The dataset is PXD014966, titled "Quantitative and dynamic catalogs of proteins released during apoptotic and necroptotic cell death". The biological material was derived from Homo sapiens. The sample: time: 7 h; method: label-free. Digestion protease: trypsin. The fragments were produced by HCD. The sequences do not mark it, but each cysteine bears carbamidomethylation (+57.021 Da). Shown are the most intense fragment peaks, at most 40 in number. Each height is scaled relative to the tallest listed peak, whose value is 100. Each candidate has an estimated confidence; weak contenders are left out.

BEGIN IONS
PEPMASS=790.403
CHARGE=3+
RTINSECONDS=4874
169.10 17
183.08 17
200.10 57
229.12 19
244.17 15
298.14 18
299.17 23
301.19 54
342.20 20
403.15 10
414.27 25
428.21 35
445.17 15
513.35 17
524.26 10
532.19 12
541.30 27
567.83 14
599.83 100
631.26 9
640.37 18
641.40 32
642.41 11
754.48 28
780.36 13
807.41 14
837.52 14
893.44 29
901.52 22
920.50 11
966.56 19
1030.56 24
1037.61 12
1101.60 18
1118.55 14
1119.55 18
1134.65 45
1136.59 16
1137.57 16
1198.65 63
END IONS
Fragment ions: int(PA) (169.10); b2-NH3 (183.08); b2 (200.10); int(VE) (229.12); y2 (244.17); int(EPA) (298.14); b3 (299.17); y3 (301.19); int(VEI) (342.20); int(TDGE) (403.15); y4 (414.27); b4 (428.21); int(PAEM(ox)) (445.17); y5 (513.35); b5 (541.30); y11-CH4SO++ (567.83); y11++ (599.83); b6 (640.37); y6 (641.40); y7 (754.48); y8-CH4SO (837.52); y8 (901.52); y9-CH4SO (966.56); y9 (1030.56); y10-CH4SO (1037.61); y10 (1101.60); y11-CH4SO (1134.65); y11 (1198.65)
Assignment: AQVEIVTDGEEPAEM(ox)IQVLGPK [0.99]
Formula: C102H169N25O37S
Calculated mass: 2368.1832 Da
Share of listed intensity explained: 82%
Cleavages seen: 15 of 21
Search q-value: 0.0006
Protein's organism: Homo sapiens